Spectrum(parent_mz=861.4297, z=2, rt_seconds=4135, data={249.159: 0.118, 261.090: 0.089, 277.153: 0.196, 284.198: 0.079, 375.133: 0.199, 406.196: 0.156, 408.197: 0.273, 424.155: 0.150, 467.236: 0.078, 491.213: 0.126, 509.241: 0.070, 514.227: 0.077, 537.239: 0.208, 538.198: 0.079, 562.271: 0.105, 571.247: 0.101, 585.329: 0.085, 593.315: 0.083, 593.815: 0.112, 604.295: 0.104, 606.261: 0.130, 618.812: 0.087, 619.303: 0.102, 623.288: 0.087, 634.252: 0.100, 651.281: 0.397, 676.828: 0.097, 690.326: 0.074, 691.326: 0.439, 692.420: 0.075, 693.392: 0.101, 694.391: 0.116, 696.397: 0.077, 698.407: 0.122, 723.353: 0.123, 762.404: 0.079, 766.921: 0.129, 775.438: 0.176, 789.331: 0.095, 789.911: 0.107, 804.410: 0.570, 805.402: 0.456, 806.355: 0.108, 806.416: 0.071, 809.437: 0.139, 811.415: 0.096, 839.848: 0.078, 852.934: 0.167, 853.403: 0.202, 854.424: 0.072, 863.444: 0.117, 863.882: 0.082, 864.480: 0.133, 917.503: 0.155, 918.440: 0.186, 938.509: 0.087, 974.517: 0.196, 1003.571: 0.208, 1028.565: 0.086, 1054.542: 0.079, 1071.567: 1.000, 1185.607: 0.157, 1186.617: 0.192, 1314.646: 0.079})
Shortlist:
1. LYMENPGILSLDDNK: almost certain
Modified residues: none | Share of listed intensity explained: 57% | Backbone bonds with an ion: 10 of 14
Assignments:
a(2)+ 249.159
int ME 261.090
b(2)+ 277.153
int GIL 284.198
int MEN 375.133
b(3)+ 408.197
int YME 424.155
y(4)+ 491.213
a(4)+ 509.241
b(4)+ 537.239
int YMEN 538.198
y(11)++ 593.315
y(11)++ M+1 593.815
y(5)+ 604.295
a(5)+ 623.288
b(5)-NH3+ 634.252
b(5)+ 651.281
y(6)+ 691.326
y(13)++ 723.353
y(7)+ 804.410
y(8)+ 917.503
b(8)+ 918.440
y(9)+ 974.517
y(10)-NH3+ 1054.542
y(10)+ 1071.567
y(11)+ 1185.607
y(11)+ M+1 1186.617
y(12)+ 1314.646

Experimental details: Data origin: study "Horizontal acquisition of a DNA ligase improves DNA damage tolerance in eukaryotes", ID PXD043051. Taxonomy: Adineta vaga. Sample details: material: whole animal soluble protein extract. Digestion of the proteins employed trypsin. Measured on timsTOF Pro.